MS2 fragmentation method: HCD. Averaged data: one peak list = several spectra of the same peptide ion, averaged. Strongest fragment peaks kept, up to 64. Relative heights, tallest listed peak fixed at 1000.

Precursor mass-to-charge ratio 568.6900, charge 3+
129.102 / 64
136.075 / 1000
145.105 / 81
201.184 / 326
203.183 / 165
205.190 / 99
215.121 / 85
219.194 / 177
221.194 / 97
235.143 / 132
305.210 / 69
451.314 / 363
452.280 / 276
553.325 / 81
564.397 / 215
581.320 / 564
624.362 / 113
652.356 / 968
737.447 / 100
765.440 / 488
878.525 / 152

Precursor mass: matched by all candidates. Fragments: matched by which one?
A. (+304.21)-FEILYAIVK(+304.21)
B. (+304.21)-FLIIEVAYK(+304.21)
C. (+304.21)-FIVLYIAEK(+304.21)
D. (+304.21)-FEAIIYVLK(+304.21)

D fits best.

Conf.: 0.99
Interpreted peaks: Imm-Y at 136.075, b3 at 652.356, b2 at 581.320, b4 at 765.440, y1 at 451.314, b1 at 452.280, y2 at 564.397, b5 at 878.525, a3 at 624.362, a4 at 737.447, a2 at 553.325, tag ion at 305.210